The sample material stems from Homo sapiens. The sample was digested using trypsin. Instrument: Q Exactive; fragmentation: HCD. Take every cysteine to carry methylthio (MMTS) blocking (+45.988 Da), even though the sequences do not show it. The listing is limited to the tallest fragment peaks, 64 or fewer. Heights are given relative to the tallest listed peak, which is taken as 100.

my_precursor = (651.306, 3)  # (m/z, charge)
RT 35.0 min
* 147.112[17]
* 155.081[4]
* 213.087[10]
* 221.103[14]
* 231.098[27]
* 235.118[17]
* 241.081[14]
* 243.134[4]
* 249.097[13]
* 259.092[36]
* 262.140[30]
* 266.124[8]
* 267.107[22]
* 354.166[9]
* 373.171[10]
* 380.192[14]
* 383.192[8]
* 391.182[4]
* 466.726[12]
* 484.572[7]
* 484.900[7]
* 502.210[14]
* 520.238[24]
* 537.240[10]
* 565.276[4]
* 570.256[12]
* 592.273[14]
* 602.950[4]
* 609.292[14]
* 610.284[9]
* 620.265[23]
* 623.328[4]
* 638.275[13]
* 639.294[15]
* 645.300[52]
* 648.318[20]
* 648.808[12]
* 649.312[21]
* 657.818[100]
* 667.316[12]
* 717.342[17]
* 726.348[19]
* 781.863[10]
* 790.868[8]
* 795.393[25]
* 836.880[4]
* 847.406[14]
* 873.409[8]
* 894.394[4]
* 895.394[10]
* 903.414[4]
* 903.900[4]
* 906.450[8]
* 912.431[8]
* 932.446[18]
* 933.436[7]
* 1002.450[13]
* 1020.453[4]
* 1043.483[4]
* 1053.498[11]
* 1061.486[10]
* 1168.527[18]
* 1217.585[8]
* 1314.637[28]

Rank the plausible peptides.
EELEHPGVEHFKEEDK (confidence 99%)

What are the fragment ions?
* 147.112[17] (y1)
* 155.081[4] (int. PG)
* 213.087[10] (unknown)
* 221.103[14] (unknown)
* 231.098[27] (a2)
* 235.118[17] (int. HP)
* 241.081[14] (b2-H2O)
* 243.134[4] (int. EL)
* 249.097[13] (int. EH-H2O)
* 259.092[36] (b2)
* 262.140[30] (y2)
* 266.124[8] (unknown)
* 267.107[22] (int. EH)
* 354.166[9] (b3-H2O)
* 373.171[10] (y3-H2O)
* 380.192[14] (int. LEH)
* 383.192[8] (int. PGVE)
* 391.182[4] (y3)
* 466.726[12] (y7++)
* 484.572[7] (unknown)
* 484.900[7] (unknown)
* 502.210[14] (y4-H2O)
* 520.238[24] (unknown)
* 537.240[10] (unknown)
* 565.276[4] (y14+++)
* 570.256[12] (b10-H2O++)
* 592.273[14] (unknown)
* 602.950[4] (unknown)
* 609.292[14] (y10++)
* 610.284[9] (a5)
* 620.265[23] (b5-H2O)
* 623.328[4] (unknown)
* 638.275[13] (b5)
* 639.294[15] (unknown)
* 645.300[52] (precursor-H2O+++)
* 648.318[20] (y5)
* 648.808[12] (y11-H2O++)
* 649.312[21] (y11-NH3++)
* 657.818[100] (y11++)
* 667.316[12] (int. PGVEHF)
* 717.342[17] (y12-H2O++)
* 726.348[19] (y12++)
* 781.863[10] (y13-H2O++)
* 790.868[8] (y13++)
* 795.393[25] (y6)
* 836.880[4] (b14-H2O++)
* 847.406[14] (y14++)
* 873.409[8] (b8-H2O)
* 894.394[4] (b15-H2O++)
* 895.394[10] (unknown)
* 903.414[4] (unknown)
* 903.900[4] (unknown)
* 906.450[8] (unknown)
* 912.431[8] (unknown)
* 932.446[18] (y7)
* 933.436[7] (unknown)
* 1002.450[13] (b9-H2O)
* 1020.453[4] (b9)
* 1043.483[4] (y8-H2O)
* 1053.498[11] (unknown)
* 1061.486[10] (y8)
* 1168.527[18] (unknown)
* 1217.585[8] (y10)
* 1314.637[28] (y11)